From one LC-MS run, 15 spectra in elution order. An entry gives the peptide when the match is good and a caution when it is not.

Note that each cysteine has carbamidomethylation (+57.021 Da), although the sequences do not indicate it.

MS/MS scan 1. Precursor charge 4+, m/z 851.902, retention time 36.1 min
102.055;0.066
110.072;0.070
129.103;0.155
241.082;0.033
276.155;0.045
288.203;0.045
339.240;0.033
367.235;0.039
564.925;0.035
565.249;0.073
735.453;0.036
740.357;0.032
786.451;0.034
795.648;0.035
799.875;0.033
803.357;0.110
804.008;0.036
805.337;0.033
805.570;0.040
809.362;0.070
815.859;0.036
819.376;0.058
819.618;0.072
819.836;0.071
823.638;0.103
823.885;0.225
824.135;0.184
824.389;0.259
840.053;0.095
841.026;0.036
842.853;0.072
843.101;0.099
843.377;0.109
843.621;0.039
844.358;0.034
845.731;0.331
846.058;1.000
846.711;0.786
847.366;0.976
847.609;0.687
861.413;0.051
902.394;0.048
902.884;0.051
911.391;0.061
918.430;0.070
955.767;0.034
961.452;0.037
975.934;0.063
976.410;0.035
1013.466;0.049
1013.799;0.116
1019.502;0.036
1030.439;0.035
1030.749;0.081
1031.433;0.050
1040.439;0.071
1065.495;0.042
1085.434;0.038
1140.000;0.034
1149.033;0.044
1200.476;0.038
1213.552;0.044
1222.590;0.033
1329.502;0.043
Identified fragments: 276.155 = y2 +EK | 824.389 = y7 | 961.452 = y8 +H | 1065.495 = y20++ | 1013.466 = y29+++ | 823.638 = y32++++ +PGV | 367.235 = b4 | 1222.590 = b25++ | 129.103 = y1-H2O | 1019.502 = b21-H2O++ | 339.240 = a4 | 102.055 = E immonium | 110.072 = H immonium | 823.885 = y32++++ iso1 | 824.135 = y32++++ iso2 | 1013.799 = y29+++ iso1
Candidates, best first:
- LPGVGGGN(deam)NNKEHAHTTTAPTTATN(deam)HPADQHEK (10%)
- LPGVGGGNN(deam)NKEHAHTTTAPTTATN(deam)HPADQHEK (10%)
- LPGVGGGNNN(deam)KEHAHTTTAPTTATN(deam)HPADQHEK (10%)
- LPGVGGGN(deam)N(deam)NKEHAHTTTAPTTATNHPADQHEK (5%)
The fragments leave the site open.

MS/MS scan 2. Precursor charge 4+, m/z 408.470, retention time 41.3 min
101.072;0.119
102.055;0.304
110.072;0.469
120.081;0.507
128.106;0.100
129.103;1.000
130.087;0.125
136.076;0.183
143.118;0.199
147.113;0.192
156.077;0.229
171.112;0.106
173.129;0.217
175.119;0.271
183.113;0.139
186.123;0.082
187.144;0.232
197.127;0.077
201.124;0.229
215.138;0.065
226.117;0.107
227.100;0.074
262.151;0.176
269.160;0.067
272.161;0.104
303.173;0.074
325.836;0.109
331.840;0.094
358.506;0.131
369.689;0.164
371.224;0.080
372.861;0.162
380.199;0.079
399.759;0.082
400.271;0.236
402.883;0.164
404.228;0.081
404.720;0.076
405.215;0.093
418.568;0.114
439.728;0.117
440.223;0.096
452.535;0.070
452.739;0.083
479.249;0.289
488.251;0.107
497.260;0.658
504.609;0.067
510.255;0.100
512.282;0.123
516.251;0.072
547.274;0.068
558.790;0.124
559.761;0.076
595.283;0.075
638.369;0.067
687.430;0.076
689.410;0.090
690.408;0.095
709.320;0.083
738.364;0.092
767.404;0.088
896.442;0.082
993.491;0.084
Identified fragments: 175.119 = y1 +R | 400.271 = y3 +PK | 638.369 = y5 +TH | 767.404 = y6 +E | 896.442 = y7 +E | 497.260 = y8++ +P | 331.840 = y8+++ | 201.124 = b2 +VT | 371.224 = b4 +LG | 993.491 = b10 | 439.728 = y7-H2O++ | 440.223 = y7-NH3++ | 488.251 = y8-H2O++ | 183.113 = b2-H2O | 173.129 = a2 | 272.161 = int TLG | 102.055 = E immonium | 110.072 = H immonium
Candidates, best first:
- VTLGVAN(-nh3)PEETHPKR (70%)

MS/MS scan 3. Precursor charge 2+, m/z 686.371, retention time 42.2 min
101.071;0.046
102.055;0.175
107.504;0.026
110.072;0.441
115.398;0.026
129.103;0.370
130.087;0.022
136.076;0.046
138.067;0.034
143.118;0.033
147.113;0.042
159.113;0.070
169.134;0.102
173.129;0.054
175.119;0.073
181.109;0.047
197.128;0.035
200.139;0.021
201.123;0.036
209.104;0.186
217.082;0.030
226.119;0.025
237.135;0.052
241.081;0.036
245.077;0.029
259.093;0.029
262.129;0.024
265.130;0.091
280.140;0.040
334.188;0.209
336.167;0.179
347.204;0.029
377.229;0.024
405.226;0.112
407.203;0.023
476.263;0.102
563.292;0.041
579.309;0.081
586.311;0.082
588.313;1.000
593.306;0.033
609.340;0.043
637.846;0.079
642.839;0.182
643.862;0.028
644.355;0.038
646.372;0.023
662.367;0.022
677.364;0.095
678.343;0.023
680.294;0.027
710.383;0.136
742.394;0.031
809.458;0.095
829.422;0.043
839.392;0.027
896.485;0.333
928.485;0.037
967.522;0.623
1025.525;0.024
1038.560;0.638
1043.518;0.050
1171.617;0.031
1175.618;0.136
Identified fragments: 175.119 = y1 +R | 347.204 = y3 +AT | 609.340 = y5 +YV | 710.383 = y6 +T | 809.458 = y7 +V | 896.485 = y8 +S | 967.522 = y9 +A | 1038.560 = y10 +A | 1175.618 = y11 +H | 588.313 = y11++ | 637.846 = y12++ +V | 197.128 = b2 +PV | 334.188 = b3 +H | 405.226 = b4 +A | 476.263 = b5 +A | 563.292 = b6 +S | 662.367 = b7 +V | 579.309 = y11-H2O++ | 644.355 = b7-H2O | 169.134 = a2 | 377.229 = a4 | 677.364 = precursor-H2O++ | 173.129 = int VT-CO | 181.109 = int HA-CO | 201.123 = int VT | 209.104 = int HA | 237.135 = int VH | 280.140 = int HAA | 110.072 = H immonium | 136.076 = Y immonium
Candidates, best first:
- PVHAASVTYVATR (99%)
Termini: one end was not made by the enzyme

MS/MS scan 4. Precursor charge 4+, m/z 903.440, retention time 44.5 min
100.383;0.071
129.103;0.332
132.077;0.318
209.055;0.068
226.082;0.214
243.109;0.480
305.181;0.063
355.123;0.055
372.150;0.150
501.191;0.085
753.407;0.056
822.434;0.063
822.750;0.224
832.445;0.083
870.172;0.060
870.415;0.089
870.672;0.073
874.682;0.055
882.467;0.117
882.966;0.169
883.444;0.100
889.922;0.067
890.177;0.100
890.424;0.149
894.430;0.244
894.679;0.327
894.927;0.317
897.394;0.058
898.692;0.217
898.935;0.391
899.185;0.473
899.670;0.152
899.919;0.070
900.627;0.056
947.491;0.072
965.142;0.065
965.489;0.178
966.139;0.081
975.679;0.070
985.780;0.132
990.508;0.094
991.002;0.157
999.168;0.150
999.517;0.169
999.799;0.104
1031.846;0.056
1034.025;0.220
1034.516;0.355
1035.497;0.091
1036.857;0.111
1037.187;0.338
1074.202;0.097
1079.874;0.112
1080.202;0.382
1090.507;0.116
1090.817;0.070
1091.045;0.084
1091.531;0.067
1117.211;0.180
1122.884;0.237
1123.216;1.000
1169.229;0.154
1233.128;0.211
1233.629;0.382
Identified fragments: 305.181 = y3 +ASK | 882.467 = y18++ | 990.508 = y20++ +SE | 1034.025 = y21++ +S | 1233.128 = y25++ | 822.434 = y25+++ | 965.142 = y29+++ | 1036.857 = y31+++ +NT | 1079.874 = y32+++ +E | 1122.884 = y33+++ +E | 243.109 = b2 +NQ | 372.150 = b3 +E | 501.191 = b4 +E | 129.103 = y1-H2O | 226.082 = b2-NH3 | 355.123 = b3-NH3 | 898.692 = precursor-NH3++++ | 882.966 = y18++ iso1 | 898.935 = precursor-NH3++++ iso1 | 899.185 = precursor-NH3++++ iso2 | 991.002 = y20++ iso1 | 1037.187 = y31+++ iso1 | 1080.202 = y32+++ iso1 | 1123.216 = y33+++ iso1 | 1233.629 = y25++ iso1
Candidates, best first:
- NQEENTGNEKPSTISSETSALADKDASAKNSVASK picked at isotope +2 (45%)
- NQEENTGNEKPSTISSETSALADKDASAKN(deam)SVASK picked at isotope +1 (40%)
Deamidation and a 13C precursor both add about 1 Da.

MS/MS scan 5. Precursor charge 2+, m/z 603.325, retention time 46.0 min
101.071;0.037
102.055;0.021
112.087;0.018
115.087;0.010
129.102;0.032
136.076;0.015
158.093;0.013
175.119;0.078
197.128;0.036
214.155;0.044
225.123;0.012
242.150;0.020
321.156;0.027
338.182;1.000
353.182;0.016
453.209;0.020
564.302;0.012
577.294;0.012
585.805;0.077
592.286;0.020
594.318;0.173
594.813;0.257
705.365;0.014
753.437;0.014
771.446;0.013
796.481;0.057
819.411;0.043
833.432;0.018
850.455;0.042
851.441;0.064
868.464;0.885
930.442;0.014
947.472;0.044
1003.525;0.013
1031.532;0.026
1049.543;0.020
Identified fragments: 175.119 = y1 +R | 338.182 = y2 +Y | 453.209 = y3 +D | 242.150 = b2 +QL | 753.437 = b6 | 868.464 = b7 +D | 1031.532 = b8 +Y | 158.093 = y1-NH3 | 321.156 = y2-NH3 | 592.286 = y4-NH3 | 705.365 = y5-NH3 | 819.411 = y6-NH3 | 947.472 = y7-NH3 | 225.123 = b2-NH3 | 353.182 = b3-NH3 | 850.455 = b7-H2O | 851.441 = b7-NH3 | 101.071 = a1 | 214.155 = a2 | 1003.525 = a8 | 594.318 = precursor-H2O++ | 594.813 = precursor-NH3++ | 112.087 = R-NH3 immonium | 136.076 = Y immonium
Candidates, best first:
- QLQNLRDYR (99%)
Termini: one end was not made by the enzyme

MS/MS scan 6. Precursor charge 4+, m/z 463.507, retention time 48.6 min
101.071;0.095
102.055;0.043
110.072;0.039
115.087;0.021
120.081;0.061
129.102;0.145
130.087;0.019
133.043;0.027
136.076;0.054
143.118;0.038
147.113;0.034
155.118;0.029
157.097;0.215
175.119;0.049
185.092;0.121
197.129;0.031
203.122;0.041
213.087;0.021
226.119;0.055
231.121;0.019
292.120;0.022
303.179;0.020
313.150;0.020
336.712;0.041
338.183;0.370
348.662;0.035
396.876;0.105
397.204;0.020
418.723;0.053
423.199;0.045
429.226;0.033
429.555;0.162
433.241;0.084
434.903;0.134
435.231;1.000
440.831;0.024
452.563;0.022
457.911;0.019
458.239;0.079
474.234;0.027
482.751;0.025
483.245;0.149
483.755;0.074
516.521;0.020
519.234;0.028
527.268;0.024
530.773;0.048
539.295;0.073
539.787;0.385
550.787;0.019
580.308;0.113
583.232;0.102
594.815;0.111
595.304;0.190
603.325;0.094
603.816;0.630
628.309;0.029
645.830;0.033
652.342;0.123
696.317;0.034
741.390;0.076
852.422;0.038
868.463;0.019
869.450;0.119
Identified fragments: 147.113 = y1 +K | 433.241 = y5 | 129.102 = y1-H2O | 130.087 = y1-NH3 | 645.830 = y13-NH3++ | 102.055 = E immonium | 120.081 = F immonium
Candidates, best first:
- KAIETFKETAANIGASAK picked at isotope +1 (30%)

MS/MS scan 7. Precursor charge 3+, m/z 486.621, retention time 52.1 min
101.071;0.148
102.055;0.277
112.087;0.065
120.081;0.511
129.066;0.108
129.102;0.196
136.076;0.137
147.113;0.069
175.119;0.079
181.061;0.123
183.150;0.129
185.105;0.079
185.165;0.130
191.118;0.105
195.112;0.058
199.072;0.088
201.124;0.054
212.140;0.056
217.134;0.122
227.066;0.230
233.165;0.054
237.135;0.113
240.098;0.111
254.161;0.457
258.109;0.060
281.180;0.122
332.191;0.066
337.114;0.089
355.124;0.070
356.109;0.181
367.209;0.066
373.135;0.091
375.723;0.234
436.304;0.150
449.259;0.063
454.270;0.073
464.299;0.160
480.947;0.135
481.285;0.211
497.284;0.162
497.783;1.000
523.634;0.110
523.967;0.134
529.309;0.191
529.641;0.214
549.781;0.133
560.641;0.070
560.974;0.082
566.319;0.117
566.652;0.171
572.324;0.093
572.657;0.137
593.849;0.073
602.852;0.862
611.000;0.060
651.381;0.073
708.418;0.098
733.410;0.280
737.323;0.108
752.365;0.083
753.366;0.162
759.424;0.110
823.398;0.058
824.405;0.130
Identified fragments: 175.119 = y1 +R | 497.284 = y4 +PQP | 375.723 = y6++ +PR | 449.259 = y7++ +F | 497.783 = y8++ +P | 602.852 = y10++ +PI | 454.270 = y11+++ +R | 254.161 = b2 +PR | 464.299 = b4 +PI | 281.180 = b5++ +P | 708.418 = b6 +F | 593.849 = b10++ | 733.410 = y6-NH3 | 367.209 = y6-NH3++ | 237.135 = b2-NH3 | 436.304 = a4 | 480.947 = precursor-NH3+++ | 101.071 = Q immonium | 112.087 = R-NH3 immonium | 120.081 = F immonium | 481.285 = precursor-NH3+++ iso1
Candidates, best first:
- PRPIPFPRPQPR (99%)
Termini: one end was not made by the enzyme

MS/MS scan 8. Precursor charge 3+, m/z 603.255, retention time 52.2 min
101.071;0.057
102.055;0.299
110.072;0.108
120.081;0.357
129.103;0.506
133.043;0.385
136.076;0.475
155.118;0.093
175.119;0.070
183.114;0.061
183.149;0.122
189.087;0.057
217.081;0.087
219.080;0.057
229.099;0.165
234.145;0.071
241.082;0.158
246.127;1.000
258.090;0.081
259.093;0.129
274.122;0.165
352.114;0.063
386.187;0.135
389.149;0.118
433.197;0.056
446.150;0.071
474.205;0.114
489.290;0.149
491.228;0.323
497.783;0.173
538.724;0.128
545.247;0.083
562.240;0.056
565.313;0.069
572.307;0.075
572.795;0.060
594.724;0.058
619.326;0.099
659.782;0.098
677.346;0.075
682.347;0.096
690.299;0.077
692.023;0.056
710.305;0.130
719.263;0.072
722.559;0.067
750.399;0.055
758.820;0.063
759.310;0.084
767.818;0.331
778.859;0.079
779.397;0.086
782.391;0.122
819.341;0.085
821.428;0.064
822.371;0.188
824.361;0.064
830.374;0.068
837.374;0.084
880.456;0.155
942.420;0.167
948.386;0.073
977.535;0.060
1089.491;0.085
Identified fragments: 234.145 = y2 +KS | 491.228 = y4 +PC | 619.326 = y5 +K | 782.391 = y6 +Y | 942.420 = y7 +C | 1089.491 = y8 +F | 545.247 = y8++ | 659.782 = y10++ +ND | 710.305 = y11++ +T | 767.818 = y12++ +D | 824.361 = y13++ +L | 274.122 = b2 +CL | 389.149 = b3 +D | 719.263 = b6 +TND | 474.205 = y4-NH3 | 758.820 = y12-H2O++ | 759.310 = y12-NH3++ | 133.043 = a1 | 246.127 = a2 | 189.087 = int DT-CO | 217.081 = int DT | 258.090 = int PC | 386.187 = int KPC | 446.150 = int DTND | 120.081 = F immonium | 136.076 = Y immonium
Candidates, best first:
- CLDTNDFCYKPCKS (99%)
Termini: one end was not made by the enzyme

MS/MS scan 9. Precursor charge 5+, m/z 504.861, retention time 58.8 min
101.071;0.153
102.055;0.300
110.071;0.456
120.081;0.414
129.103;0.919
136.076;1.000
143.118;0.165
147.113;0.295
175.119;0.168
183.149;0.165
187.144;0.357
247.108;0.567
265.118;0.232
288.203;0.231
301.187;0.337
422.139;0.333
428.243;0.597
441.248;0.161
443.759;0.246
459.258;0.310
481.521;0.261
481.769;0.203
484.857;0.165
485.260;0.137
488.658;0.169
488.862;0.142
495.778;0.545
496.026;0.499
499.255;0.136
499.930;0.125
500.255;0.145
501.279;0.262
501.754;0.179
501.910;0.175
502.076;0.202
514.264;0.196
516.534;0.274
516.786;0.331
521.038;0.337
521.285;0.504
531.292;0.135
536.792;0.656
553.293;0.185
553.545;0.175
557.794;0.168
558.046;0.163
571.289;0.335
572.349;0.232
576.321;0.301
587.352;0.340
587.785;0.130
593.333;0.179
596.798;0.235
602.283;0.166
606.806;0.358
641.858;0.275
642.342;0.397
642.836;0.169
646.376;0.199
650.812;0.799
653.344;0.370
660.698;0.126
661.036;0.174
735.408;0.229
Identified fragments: 175.119 = y1 +R | 288.203 = y2 +L | 587.352 = y5 +GLE | 443.759 = y9++ | 536.792 = y11++ +AN(deam) | 593.333 = y12++ +L | 641.858 = y13++ +P | 428.243 = y13+++ | 576.321 = y17+++ | 660.698 = y20+++ +GPV | 422.139 = b3-H2O | 102.055 = a1 | 265.118 = a2 | 110.071 = H immonium | 136.076 = Y immonium | 661.036 = y20+++ iso1
Candidates, best first:
- EYM(ox)TGPVHGIHPLAN(deam)GGGKGLELR (85%)

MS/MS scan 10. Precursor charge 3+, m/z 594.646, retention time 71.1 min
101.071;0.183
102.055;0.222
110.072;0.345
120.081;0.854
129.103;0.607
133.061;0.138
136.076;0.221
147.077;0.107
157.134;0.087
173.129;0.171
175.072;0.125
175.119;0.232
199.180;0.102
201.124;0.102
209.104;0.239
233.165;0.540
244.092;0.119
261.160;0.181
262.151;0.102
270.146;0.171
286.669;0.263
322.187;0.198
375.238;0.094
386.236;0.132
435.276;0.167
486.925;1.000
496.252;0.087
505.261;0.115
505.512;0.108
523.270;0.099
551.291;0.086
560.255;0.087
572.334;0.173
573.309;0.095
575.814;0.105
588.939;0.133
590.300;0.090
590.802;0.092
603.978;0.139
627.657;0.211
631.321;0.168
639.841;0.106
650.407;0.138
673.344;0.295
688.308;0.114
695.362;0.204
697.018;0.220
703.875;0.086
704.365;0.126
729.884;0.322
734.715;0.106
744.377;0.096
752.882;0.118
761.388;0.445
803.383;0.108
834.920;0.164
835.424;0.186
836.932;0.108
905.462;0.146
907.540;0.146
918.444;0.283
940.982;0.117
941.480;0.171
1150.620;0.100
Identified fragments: 175.119 = y1 +R | 262.151 = y2 +S | 375.238 = y3 +I | 650.407 = y5 +FK | 907.540 = y8 +GSI | 1150.620 = y10 +NE | 575.814 = y10++ | 639.841 = y11++ +Q | 703.875 = y12++ +Q | 761.388 = y13++ +N(deam) | 834.920 = y14++ +F | 261.160 = b2 +LF | 695.362 = y12-NH3++ | 752.882 = y13-NH3++ | 233.165 = a2 | 101.071 = Q immonium | 102.055 = E immonium | 120.081 = F immonium | 835.424 = y14++ iso1
Candidates, best first:
- LFN(deam)QQNEGSIFKISR (70%)
- LFNQ(deam)QNEGSIFKISR (25%)
The fragments leave the site open.

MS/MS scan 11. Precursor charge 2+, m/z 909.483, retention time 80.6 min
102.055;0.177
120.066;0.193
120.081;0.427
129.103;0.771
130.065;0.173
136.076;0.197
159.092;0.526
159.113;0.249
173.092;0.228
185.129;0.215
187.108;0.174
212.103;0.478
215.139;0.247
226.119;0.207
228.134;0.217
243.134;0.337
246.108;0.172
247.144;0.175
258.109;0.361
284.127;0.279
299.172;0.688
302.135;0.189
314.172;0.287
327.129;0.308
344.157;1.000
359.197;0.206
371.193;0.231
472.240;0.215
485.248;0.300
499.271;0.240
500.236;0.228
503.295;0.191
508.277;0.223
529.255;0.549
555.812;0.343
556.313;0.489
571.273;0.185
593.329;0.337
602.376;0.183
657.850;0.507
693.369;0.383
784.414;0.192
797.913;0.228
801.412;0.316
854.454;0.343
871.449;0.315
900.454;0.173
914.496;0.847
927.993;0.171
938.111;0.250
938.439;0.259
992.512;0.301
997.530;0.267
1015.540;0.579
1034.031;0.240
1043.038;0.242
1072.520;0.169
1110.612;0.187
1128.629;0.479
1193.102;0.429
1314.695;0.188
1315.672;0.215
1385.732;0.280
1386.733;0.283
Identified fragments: 120.066 = y1 +T | 246.108 = b3 +SSA | 359.197 = b4 +I | 801.412 = b8 | 914.496 = b9 +I | 1015.540 = b10 +T | 508.277 = b10++ | 1128.629 = b11 +I | 593.329 = b12++ +G | 1314.695 = b13 +E | 657.850 = b13++ | 1385.732 = b14 +A | 693.369 = b14++ | 102.055 = y1-H2O | 173.092 = y2-H2O | 302.135 = y3-H2O | 997.530 = b10-H2O | 499.271 = b10-H2O++ | 1110.612 = b11-H2O | 555.812 = b11-H2O++ | 258.109 = int GEA | 299.172 = int NAI | 314.172 = int EAL | 371.193 = int IGEA | 1386.733 = b14 iso1
Candidates, best first:
- SSAIKENAITIGEALEAT (99%)
Termini: one end was not made by the enzyme

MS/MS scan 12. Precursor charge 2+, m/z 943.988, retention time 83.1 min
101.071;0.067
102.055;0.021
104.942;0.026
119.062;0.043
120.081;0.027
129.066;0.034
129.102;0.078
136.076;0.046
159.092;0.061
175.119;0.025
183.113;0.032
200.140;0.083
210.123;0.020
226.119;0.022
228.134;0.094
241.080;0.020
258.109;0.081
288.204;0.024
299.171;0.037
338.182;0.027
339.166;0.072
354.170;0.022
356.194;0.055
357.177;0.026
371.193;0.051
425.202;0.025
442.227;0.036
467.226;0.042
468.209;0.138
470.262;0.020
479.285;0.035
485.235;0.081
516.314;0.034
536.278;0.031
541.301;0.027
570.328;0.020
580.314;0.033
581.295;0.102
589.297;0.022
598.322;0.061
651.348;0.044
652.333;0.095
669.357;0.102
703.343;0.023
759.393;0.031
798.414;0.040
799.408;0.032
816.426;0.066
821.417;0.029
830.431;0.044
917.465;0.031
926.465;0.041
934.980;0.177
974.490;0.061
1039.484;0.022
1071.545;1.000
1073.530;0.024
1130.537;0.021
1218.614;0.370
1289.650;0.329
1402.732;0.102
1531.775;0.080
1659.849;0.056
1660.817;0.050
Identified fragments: 288.204 = y2 +RL | 516.314 = y4 +VE | 759.393 = y6 +QD | 830.431 = y7 +A | 917.465 = y8 +S | 974.490 = y9 +G | 1071.545 = y10 +P | 536.278 = y10++ | 1218.614 = y11 +F | 1289.650 = y12 +A | 1402.732 = y13 +L | 1531.775 = y14 +E | 1659.849 = y15 +Q | 228.134 = b2 +QV | 356.194 = b3 +Q | 485.235 = b4 +E | 598.322 = b5 +L | 669.357 = b6 +A | 816.426 = b7 +F | 821.417 = y15-H2O++ | 210.123 = b2-H2O | 338.182 = b3-H2O | 339.166 = b3-NH3 | 467.226 = b4-H2O | 468.209 = b4-NH3 | 580.314 = b5-H2O | 581.295 = b5-NH3 | 651.348 = b6-H2O | 652.333 = b6-NH3 | 798.414 = b7-H2O | 101.071 = a1 | 200.140 = a2 | 570.328 = a5 | 934.980 = precursor-H2O++ | 258.109 = int QE | 357.177 = int VQE | 371.193 = int QEL | 442.227 = int QELA | 470.262 = int VQEL | 102.055 = E immonium | 120.081 = F immonium
Candidates, best first:
- QVQELAFPGSAQDVERL (99%)
Termini: one end was not made by the enzyme

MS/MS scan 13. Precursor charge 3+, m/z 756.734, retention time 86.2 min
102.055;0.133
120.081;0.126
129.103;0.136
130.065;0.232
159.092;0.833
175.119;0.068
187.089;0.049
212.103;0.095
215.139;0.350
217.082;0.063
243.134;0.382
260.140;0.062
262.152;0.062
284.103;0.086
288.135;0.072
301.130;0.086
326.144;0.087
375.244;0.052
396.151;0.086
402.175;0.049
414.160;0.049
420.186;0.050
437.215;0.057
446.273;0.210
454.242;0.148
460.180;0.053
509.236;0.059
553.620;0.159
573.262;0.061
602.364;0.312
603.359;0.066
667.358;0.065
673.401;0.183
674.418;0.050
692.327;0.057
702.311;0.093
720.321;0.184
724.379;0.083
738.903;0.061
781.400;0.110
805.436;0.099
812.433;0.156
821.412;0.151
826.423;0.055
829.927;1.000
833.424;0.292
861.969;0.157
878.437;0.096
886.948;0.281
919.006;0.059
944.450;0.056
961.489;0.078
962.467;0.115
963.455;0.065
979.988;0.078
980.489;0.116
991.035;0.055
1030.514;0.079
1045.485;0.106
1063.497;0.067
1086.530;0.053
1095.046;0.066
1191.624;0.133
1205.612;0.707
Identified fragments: 805.436 = y8 | 1191.624 = y12 | 738.903 = y15++ +TAI | 812.433 = y16++ +F | 861.969 = y17++ +V | 129.103 = y1-H2O | 414.160 = b5-H2O | 102.055 = a1 | 120.081 = F immonium
Candidates, best first:
- EGTGSIVFTAIGETVSSAGEKVK picked at isotope +1 (60%)

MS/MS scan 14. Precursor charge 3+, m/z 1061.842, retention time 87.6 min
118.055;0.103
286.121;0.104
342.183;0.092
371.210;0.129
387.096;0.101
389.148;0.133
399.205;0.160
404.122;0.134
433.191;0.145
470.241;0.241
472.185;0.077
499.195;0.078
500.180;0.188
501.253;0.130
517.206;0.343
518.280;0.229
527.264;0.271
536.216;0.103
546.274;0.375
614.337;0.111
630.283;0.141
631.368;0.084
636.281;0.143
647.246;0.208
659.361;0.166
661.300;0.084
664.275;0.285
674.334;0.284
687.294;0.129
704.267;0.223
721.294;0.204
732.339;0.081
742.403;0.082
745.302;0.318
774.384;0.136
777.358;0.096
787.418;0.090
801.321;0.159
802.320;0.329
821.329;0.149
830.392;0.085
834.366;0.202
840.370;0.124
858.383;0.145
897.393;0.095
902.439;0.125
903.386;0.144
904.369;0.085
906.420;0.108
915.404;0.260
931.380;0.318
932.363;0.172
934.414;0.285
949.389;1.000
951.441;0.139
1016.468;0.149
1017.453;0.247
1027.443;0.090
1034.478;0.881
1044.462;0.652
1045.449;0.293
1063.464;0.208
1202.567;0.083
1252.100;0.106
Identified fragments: 1016.468 = y19++ | 1202.567 = y23++ | 1252.100 = y24++ +V | 906.420 = b9-H2O
Candidates, best first:
- YGDVFVVSGDLAQKPVAPEDAAMMQSAETR(cit) (40%)
- YGDVFVVSGDLAQKPVAPEDAAMMQ(deam)SAETR (5%)
- YGDVFVVSGDLAQ(deam)KPVAPEDAAMMQSAETR (5%)
The fragments leave the site open.

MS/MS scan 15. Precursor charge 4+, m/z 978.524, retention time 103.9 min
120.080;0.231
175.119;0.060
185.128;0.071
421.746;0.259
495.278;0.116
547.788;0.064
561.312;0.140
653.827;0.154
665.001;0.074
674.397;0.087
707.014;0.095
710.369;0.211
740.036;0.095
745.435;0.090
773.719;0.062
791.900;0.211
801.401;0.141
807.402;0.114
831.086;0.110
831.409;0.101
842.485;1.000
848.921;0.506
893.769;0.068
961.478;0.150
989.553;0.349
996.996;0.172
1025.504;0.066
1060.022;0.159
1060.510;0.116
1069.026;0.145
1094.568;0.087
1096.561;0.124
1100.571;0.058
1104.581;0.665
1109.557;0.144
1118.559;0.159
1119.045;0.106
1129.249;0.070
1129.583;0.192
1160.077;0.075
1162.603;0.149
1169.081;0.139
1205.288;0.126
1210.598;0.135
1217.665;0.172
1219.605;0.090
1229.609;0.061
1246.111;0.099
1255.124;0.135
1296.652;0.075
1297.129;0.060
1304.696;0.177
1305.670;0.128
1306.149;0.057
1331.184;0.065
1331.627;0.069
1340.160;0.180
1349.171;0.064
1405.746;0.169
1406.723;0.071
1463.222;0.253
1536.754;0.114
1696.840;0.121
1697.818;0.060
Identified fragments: 175.119 = y1 +R | 1129.249 = y30+++ | 185.128 = b2 +AL | 1349.171 = b24++ | 1405.746 = b25++ +I | 791.900 = b14-H2O++ | 1697.818 = b15-H2O | 120.080 = F immonium | 1129.583 = y30+++ iso1
Candidates, best first:
- ALIQVVNCNGERVFDGELQEGRVLIVPQNFVVAAR picked at isotope +1 (10%)
- ALIQVVNCNGERVFDGELQEGRVLIVPQN(deam)FVVAAR (10%)
- ALIQVVNCN(deam)GERVFDGELQEGRVLIVPQNFVVAAR (5%)

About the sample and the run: Sample details: material: tempeh; extract: SDS lysate, S-Trap tryptic peptides. Cleavage enzyme: trypsin. For these measurements the instrument was Orbitrap Exploris 480 and fragmentation was done by HCD.